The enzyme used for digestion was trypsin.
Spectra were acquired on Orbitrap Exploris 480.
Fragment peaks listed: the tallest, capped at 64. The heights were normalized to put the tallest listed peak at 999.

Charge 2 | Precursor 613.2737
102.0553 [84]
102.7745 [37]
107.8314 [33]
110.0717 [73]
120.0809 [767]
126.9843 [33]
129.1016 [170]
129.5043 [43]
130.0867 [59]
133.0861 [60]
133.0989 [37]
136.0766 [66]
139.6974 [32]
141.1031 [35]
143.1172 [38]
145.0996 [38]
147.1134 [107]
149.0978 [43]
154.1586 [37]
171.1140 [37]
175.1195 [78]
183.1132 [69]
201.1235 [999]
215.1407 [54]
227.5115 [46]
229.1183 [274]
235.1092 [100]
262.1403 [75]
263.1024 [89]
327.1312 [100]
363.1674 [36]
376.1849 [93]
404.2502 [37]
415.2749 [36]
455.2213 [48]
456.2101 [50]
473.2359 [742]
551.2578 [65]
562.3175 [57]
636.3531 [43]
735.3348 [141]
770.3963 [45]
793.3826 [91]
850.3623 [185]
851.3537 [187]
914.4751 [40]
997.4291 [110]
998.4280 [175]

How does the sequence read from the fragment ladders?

A neutral mass of 1224.533 Da follows from the precursor at m/z 613.2737 with charge 2+.

We read the y series from the C-terminus, starting from water plus a proton (19.018):
y1 147.1134: +128.0956 = K
y2 262.1403: +115.0269 = D
y4 473.2359: +211.0956 = a gap that could be N + P
y6 735.3348: +262.0989 = a gap that could be D + F, or M + M
y8 997.4291: +262.0943 = a gap that could be D + F, or M + M
Beyond the last y ion, up to the whole peptide (MH+): 228.11 = a gap that could be D + L/I, or E + V, or M + P

b ladder, read from the N-terminal end, beginning with a proton (1.007):
b2 229.1183: +228.1110 = a gap that could be D + L/I, or E + V, or M + P
b3 376.1849: +147.0666 = F
b(n) 850.3623: +474.1774 = residues not identified by this step
Delta (MH+ - H2O - last b): 357.17 = residues not identified by this step

b 376.1849 plus y 735.3348 differs from the neutral mass plus two protons by 115.03 = D
b 850.3623 plus y 473.2359 differs from the neutral mass plus two protons by 97.05 = P
b 850.3623 plus y 262.1403 differs from the neutral mass plus two protons by 114.04 = N

So far the sequence reads [gap 228.1110]FD[gap 262.0989]PNDK, with masses in place of the unread parts.

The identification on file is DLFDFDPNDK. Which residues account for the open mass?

228.1110 Da is DL, whose residues add up to 228.111.
262.0989 Da is FD, whose residues add up to 262.095.
Whole peptide: calculated 1224.530 Da, measured 1224.533.

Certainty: almost certain, 99%
Fragment ions: Imm-F = 120.0809, y1-H2O+ = 129.1016, y1-NH3+ = 130.0867, y1+ = 147.1134, a2+ = 201.1235, b2+ = 229.1183, internal FD-CO = 235.1092, y2+ = 262.1403, internal FD = 263.1024, internal DPN = 327.1312, b3+ = 376.1849, y4-H2O+ = 455.2213, y4-NH3+ = 456.2101, y4+ = 473.2359, y6+ = 735.3348, b7+ = 850.3623, y8+ = 997.4291